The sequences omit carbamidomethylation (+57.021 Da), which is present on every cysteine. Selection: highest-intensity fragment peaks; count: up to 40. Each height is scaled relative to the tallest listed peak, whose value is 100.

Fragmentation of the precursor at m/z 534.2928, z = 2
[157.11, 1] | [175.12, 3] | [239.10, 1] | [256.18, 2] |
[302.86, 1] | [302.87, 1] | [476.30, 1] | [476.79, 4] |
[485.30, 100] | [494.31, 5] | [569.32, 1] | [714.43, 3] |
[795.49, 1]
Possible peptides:
#1 RVPFS[Phospho]LLR | strong
Mods: phosphorylation on S5
Theoretical neutral mass: 1066.5689 Da
Precursor mass error: +2.0 ppm
Bond coverage: 2 of 7
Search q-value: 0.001
Protein's organism: Homo sapiens
Measured neutral mass: 1066.571 Da
Stretches of unproven order: R1-V2, P3-L7
Ion assignments: y1-H2O 157.11, y1 175.12, b2 256.18, prec-H3PO4++ 485.30, b5-H3PO4 569.32, y6-H3PO4 714.43, b7-H3PO4 795.49

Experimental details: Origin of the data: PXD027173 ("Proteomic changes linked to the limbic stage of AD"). Sample: Homo sapiens. Proteolysis: trypsin. The instrument was Q Exactive HF, and the fragmentation method was HCD.